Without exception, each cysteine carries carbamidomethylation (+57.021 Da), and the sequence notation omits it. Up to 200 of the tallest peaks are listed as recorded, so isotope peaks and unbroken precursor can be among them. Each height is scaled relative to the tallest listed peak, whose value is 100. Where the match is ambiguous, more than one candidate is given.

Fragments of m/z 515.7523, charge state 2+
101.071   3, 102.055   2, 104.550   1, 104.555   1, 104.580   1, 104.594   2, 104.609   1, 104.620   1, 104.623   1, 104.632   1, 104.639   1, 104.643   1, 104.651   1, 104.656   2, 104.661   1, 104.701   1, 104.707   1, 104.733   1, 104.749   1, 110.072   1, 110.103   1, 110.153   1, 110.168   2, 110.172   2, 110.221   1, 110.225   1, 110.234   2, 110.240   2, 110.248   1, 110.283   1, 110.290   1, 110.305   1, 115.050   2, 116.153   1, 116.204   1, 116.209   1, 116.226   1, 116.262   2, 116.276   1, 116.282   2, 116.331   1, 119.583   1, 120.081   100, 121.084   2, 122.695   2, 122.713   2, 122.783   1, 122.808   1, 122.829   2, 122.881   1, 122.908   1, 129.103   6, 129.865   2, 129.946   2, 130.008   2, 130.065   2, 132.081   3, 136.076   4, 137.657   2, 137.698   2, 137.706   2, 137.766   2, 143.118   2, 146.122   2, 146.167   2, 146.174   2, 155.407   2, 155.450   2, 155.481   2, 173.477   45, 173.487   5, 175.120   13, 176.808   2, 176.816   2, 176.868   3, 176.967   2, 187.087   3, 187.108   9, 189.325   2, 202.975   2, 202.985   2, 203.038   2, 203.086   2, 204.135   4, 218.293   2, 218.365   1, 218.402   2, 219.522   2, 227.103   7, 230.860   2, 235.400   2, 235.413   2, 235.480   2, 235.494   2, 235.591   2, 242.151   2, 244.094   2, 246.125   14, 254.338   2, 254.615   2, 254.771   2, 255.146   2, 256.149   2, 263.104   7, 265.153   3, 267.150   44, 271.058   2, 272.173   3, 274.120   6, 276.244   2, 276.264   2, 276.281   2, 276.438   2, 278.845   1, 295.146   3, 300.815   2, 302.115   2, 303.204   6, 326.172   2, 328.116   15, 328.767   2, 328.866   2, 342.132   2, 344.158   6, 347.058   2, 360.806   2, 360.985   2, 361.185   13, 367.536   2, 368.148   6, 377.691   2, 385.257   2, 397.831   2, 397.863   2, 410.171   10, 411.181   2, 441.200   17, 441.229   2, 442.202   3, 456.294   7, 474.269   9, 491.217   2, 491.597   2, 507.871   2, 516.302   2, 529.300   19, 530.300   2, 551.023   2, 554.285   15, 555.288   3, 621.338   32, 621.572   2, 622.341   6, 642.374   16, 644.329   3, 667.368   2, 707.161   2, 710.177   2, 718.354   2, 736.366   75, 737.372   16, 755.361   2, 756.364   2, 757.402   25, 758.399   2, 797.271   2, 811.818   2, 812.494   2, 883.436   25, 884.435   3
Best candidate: FFDFIGER (very high, 99%)
Mods: none | Chemical formula: C50H67N11O13 | Calculated mass: 1029.4920 Da | Intensity explained: 44% | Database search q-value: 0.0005 | Source protein: Ferritin (DVU_1568, Q72BR6) | Protein positions: 57-64 | Neutral mass: 1029.490 Da | Order taken from the database: G6-E7
Fragment assignments:
mz,ion
175.120,y1 +R
361.185,y3 +GE
474.269,y4 +I
621.338,y5 +F
736.366,y6 +D
883.436,y7 +F
295.146,b2 +FF
410.171,b3 +D
344.158,y3-NH3
718.354,y6-H2O
267.150,a2
263.104,int(FD)
102.055,imm E
120.081,imm F
121.084,imm F iso1
622.341,y5 iso1
737.372,y6 iso1
884.435,y7 iso1
Probable second peptide in the scan: SWDWALPR/2 at m/z 515.76, with y2 272.173, b2 274.120, y3 385.257, y4 456.294, y5 642.374, y6 757.402

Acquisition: Biological source: Nitratidesulfovibrio vulgaris str. Hildenborough. Cleavage enzyme: trypsin. The spectra come from Orbitrap Fusion, and fragmentation was by HCD.